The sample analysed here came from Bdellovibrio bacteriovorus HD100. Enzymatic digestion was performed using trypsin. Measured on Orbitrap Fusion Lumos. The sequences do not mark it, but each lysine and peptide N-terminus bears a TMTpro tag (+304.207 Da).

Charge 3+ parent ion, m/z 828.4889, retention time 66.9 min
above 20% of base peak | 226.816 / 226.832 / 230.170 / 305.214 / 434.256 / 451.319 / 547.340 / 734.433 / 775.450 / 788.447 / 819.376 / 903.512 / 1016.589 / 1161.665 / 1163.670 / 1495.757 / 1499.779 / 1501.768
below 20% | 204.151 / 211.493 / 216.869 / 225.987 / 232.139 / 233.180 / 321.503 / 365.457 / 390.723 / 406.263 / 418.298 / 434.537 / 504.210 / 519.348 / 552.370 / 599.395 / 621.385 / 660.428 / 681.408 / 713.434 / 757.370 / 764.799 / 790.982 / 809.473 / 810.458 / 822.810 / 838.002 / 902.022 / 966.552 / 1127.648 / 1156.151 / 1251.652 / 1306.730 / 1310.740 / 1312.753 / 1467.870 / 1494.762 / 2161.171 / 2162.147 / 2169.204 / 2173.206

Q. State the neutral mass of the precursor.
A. 2482.445 Da. Working: subtract the proton mass 1.00728 from the m/z, then multiply by 3.

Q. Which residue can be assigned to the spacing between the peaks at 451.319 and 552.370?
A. A difference of 101.051 is observed; it matches threonine (T), residue mass 101.048.

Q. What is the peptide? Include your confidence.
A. EILDQLPEKQETK (high)

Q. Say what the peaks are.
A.
| m/z | ion |
|---|---|
| 305.21 | cleaved tag |
| 406.26 | a1 |
| 434.26 | b1 |
| 451.32 | y1 |
| 519.35 | a2 |
| 547.34 | b2 |
| 552.37 | y2 |
| 621.39 | y5^2 |
| 660.43 | b3 |
| 681.41 | y3 |
| 734.43 | y7^2 |
| 775.45 | b4 |
| 790.98 | y8^2 |
| 809.47 | y4 |
| 822.81 | precursor-NH3^3 |
| 838.00 | b9^2 |
| 902.02 | b10^2 |
| 903.51 | b5 |
| 966.55 | b11^2 |
| 1016.59 | b6 |
| 1467.87 | y7 |

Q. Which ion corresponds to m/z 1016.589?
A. The identity of the m/z 1016.589 peak is b6: the first 6 residues (EILDQL), charge 1+.

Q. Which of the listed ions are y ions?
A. y1, y2, y3, y4, y5, y7 and y8.

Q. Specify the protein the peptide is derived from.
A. Putative helicase/SNF2 family domain protein (Bd1666, Q6MMG5), residues 1075 to 1087.